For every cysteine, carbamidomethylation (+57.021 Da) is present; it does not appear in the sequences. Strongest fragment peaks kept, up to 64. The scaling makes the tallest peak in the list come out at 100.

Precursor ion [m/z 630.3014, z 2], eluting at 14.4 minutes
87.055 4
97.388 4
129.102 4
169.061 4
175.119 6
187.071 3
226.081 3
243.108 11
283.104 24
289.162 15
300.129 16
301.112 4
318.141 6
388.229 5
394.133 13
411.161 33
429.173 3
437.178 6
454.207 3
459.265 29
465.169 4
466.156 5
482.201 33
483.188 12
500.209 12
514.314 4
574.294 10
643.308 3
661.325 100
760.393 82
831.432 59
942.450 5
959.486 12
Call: EGNQAVSDAVNR
Certainty: confident, 99%
Calculated mass: 1258.5902 Da
Mass error: -1.5 ppm
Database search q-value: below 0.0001
From protein: Large proline-rich protein BAG6 (NEZAVI_LOCUS610, A0A9P0DZU6)
Taxon: Nezara viridula
Order not fixed by the main ion series: E1-G2
Peak assignments: 87.06 is immonium N | 169.06 is b2-H2O | 175.12 is y1 | 187.07 is b2 | 243.11 is int(NQ) | 283.10 is b3-H2O | 289.16 is y2 | 300.13 is int(GNQ) | 301.11 is b3 | 388.23 is y3 | 411.16 is b4-H2O | 429.17 is b4 | 459.27 is y4 | 482.20 is b5-H2O | 483.19 is b5-NH3 | 500.21 is b5 | 574.29 is y5 | 661.33 is y6 | 760.39 is y7 | 831.43 is y8 | 959.49 is y9

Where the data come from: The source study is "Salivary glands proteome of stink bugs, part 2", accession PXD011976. The sample was sourced from Nezara viridula. Sample conditions: material: salivary glands; sex and stage: mature female; extract: soluble protein extract, trypsin digest. The sample was digested using trypsin. MS used: Q Exactive Plus.